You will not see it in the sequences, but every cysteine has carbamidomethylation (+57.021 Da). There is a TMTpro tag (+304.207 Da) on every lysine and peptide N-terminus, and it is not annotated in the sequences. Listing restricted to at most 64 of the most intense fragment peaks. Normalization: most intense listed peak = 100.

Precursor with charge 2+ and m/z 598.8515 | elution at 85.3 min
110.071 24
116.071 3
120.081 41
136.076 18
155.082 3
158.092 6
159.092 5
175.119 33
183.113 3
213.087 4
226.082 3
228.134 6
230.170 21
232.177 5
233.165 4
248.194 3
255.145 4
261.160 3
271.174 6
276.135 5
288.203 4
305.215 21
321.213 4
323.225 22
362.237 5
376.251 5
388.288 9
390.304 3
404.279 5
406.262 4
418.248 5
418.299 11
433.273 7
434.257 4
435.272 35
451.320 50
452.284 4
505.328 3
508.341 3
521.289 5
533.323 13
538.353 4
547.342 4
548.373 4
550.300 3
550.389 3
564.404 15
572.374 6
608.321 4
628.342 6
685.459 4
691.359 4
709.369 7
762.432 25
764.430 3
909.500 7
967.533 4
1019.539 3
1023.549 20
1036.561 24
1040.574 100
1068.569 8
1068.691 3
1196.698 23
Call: QTLDFLR
Confidence: near certain, 99%
Modifications: only the fixed ones
Precursor error: -0.1 ppm
Bonds covered: 5 of 6
From protein: Nipped-B-like protein (Nipbl, Q6KCD5)
Protein positions: 2586-2592
Species: Mus musculus
Order not fixed by the main ion series: T2-L3
What each peak is:
y1 175.12
y2 288.20
y3 435.27
y4 550.30
y6 764.43
b1 433.27
b4 762.43
b5 909.50
y1-NH3 158.09
y2-NH3 271.17
y3-NH3 418.25
prec 1196.70
imm. F 120.08
whole tag 305.22

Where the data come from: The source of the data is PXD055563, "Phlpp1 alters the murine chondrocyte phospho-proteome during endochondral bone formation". The origin of the sample is Mus musculus. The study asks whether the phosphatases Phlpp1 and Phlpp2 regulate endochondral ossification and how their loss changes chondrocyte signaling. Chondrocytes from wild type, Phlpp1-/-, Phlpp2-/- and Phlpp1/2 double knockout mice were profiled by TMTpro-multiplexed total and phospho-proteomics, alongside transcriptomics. Sample details: material: chondrocytes; extract: total protein (unenriched); fraction: 08. The digesting enzyme was trypsin. Mass spectrometer used: Orbitrap Fusion Lumos.